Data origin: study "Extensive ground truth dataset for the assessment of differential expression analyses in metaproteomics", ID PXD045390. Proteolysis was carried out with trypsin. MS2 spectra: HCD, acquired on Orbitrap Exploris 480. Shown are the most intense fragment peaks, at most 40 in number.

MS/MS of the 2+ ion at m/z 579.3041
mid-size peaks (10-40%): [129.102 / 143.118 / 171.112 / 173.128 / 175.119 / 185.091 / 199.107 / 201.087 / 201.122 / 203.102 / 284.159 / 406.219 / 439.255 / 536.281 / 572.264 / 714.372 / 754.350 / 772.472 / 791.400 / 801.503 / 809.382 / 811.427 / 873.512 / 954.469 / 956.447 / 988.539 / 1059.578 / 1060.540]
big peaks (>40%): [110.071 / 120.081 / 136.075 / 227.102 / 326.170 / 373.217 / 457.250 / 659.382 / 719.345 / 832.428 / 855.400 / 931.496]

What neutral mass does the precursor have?
Evaluating 2 × (m/z − 1.00728) gives 1156.594 Da.

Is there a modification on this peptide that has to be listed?
The answer is yes: deamidation on N6.

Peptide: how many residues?
11 residues long.

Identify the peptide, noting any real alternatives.
PEVIFN(deam)GPAGR
ID confidence: almost certain

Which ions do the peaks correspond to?
120.081 imm F | 175.119 y1 | 199.107 a2 | 227.102 b2 | 326.170 b3 | 439.255 b4 | 457.250 y5 | 719.345 y7 | 832.428 y8 | 931.496 y9 | 1060.540 y10

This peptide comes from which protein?
AB hydrolase-1 domain-containing protein (RL2584, Q1MG51, Rhizobium johnstonii), residues 2 to 12; number of other genes with the same peptide: 2.

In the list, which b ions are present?
b2, b3 and b4.

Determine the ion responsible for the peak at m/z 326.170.
Peak at m/z 326.170, assigned b3: the first 3 residues (PEV), charge 1+.

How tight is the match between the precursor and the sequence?
By calculation the m/z is 579.3011, which means an error of +5.2 ppm.